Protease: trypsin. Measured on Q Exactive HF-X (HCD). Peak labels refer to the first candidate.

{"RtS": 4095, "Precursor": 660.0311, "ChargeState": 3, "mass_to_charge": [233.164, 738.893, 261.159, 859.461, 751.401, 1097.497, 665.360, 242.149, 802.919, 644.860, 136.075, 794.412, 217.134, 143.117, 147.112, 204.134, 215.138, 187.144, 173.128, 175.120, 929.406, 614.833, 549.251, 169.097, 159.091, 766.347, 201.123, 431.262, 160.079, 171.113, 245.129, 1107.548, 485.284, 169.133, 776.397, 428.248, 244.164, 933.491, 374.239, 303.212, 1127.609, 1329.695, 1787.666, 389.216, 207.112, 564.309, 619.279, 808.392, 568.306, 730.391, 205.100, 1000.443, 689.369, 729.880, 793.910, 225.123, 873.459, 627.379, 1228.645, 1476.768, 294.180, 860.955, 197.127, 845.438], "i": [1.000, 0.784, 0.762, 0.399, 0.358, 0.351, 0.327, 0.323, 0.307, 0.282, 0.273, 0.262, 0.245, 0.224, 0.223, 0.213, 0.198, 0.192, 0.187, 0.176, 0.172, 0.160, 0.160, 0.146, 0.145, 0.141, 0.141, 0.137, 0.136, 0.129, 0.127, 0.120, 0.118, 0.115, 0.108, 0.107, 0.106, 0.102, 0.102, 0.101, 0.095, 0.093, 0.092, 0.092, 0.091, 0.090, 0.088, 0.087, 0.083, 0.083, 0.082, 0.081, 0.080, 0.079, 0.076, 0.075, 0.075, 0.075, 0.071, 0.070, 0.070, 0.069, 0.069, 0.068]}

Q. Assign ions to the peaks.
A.
mz,ion
147.112,y1 +K
204.134,y2 +G
431.262,y5 +GGL
627.379,y7 +PV
1127.609,y12
564.309,y12^2
1228.645,y13 +T
614.833,y13^2
1329.695,y14 +T
665.360,y14^2
1476.768,y15 +F
738.893,y15^2
859.461,y17^2 +LQ
261.159,b2 +LF
374.239,b3 +L
802.919,b15^2
729.880,y15-H2O^2
793.910,b15-H2O^2
794.412,b15-NH3^2
233.164,a2
143.117,int(GL-CO)
169.097,int(AP)
169.133,int(PV-CO)
171.113,int(GL)
197.127,int(PV)
242.149,int(LQ)
389.216,int(FLQ)

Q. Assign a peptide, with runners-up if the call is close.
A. LFLQFTTGTDRAPVGGLGK
Conf.: firm

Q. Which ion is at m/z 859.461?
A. m/z 859.461 is assigned as y17^2, that is, the last 17 residues (LQFTTGTDRAPVGGLGK), charge 2+.

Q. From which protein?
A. Ubiquitin-protein ligase E3A (UBE3A, Q05086), residues 804 to 822.

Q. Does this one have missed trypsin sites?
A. No cut occurred after R11, so the count is 1.